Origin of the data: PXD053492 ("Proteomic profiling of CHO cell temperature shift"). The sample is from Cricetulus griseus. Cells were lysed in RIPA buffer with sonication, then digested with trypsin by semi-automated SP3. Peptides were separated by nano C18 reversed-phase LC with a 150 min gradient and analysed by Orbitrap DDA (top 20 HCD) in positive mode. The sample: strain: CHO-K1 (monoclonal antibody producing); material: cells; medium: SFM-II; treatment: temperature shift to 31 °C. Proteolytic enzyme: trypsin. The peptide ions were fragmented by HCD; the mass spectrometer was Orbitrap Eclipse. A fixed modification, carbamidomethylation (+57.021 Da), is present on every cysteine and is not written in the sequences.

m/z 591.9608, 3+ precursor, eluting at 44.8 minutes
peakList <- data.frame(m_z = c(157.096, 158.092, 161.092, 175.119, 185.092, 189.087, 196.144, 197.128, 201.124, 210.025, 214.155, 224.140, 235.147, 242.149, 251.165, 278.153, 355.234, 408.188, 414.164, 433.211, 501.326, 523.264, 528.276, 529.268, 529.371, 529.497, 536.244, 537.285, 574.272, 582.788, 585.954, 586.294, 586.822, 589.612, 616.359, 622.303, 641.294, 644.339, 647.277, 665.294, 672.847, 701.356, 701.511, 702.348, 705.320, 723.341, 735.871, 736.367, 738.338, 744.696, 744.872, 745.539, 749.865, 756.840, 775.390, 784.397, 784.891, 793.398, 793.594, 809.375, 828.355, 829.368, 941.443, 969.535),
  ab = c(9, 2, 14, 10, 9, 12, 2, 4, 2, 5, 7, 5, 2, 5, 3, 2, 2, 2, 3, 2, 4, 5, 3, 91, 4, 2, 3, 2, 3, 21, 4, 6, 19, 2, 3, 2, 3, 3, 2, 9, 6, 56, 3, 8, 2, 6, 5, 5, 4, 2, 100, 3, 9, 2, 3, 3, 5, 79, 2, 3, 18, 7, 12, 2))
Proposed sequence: STPSGGDVQVTEDAVRR, 0.99
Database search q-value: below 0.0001; Protein match: Transcription initiation factor IIF subunit alpha (Gtf2f1, A0A8C2LLC1); Position in protein: 437-453; Species: Cricetulus griseus; Precursor neutral mass: 1772.861 Da; Stretches of unproven order: S1-T2, V10-D13, A14-R16
Peak assignments: 157.096 internal PS-CO | 158.092 y1-NH3 | 161.092 a2 | 175.119 y1 | 185.092 internal PS | 189.087 b2 | 201.124 internal VT | 251.165 y4^2+ | 414.164 internal PSGGD | 501.326 y4 | 529.268 y15^3+ | 537.285 y9^2+ | 585.954 parent-H2O^3+ | 586.822 y10^2+ | 644.339 y11^2+ | 672.847 y12^2+ | 701.356 y13^2+ | 735.871 y14-H2O^2+ | 736.367 y14-H2O^2+ M+1 | 744.872 y14^2+ | 784.397 y15-H2O^2+ | 784.891 y15-NH3^2+ | 793.398 y15^2+ | 829.368 b9
Further peaks fit a co-eluting peptide: QLIYEQCTK (2+), giving 242.149 b2 | 355.234 b3 | 408.188 y3 | 665.294 y5 | 828.355 y6 | 941.443 y7